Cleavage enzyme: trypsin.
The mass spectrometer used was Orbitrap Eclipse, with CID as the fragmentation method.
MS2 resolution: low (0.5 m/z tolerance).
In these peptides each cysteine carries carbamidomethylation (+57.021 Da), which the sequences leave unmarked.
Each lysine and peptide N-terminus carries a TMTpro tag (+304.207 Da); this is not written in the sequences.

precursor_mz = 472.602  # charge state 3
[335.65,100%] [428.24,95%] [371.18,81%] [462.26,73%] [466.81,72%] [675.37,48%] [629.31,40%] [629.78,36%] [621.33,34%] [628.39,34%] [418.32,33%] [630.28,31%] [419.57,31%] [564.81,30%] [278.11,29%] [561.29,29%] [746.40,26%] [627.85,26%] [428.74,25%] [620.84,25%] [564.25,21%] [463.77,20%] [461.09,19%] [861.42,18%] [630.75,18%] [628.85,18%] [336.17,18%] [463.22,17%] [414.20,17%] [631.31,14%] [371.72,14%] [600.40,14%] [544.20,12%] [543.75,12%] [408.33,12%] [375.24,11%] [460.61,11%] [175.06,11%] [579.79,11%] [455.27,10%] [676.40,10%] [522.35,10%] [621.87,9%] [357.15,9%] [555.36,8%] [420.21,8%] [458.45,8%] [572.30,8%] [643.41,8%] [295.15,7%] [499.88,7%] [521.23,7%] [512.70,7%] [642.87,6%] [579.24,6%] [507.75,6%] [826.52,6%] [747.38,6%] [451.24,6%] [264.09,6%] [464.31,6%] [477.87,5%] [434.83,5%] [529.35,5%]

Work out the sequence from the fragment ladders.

At charge 3+, a precursor m/z of 472.602 gives a neutral mass of 1414.784 Da.

y series (read from the C-terminus; start 19.018, water plus a proton):
y1 175.06: +156.04 = R
y3 375.24: +200.18 = possibly A + E, or L/I + S, or T + V
y4 462.26: +87.02 = S
y5 561.29: +99.03 = V
y6 675.37: +114.08 = N
y7 746.40: +71.03 = A
y8 861.42: +115.02 = D
Mass difference, last y ion to MH+: 554.37 = possibly H + L/I, or S + Y, after taking off the terminal +304.21

Start at 1.007 (a proton) and follow the b series from the N-terminus:
b1 418.32: +417.31 = L/I with the terminal +304.21
b2 555.36: +137.04 = H

Combined: LHDANVS[200.18 Da]R. These steps give only the mass of each gap. I and L are not distinguished.

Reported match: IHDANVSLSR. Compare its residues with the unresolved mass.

LS accounts for the 200.18 gap (calc. 200.116).
Whole peptide: calculated 1414.785 Da, measured 1414.784.

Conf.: 99%
Fragment annotation: 175.06 = y1 +R | 375.24 = y3 +LS | 462.26 = y4 +S | 561.29 = y5 +V | 675.37 = y6 +N | 746.40 = y7 +A | 861.42 = y8 +D | 499.88 = y9²⁺ +H | 418.32 = b1 +I | 555.36 = b2 +H | 278.11 = b2²⁺ | 335.65 = b3²⁺ +D | 371.18 = b4²⁺ +A | 428.24 = b5²⁺ +N | 477.87 = b6²⁺ +V | 521.23 = b7²⁺ +S | 621.33 = b9²⁺ +LS | 466.81 = precursor-H2O³⁺ | 463.22 = y4 iso1 | 676.40 = y6 iso1 | 747.38 = y7 iso1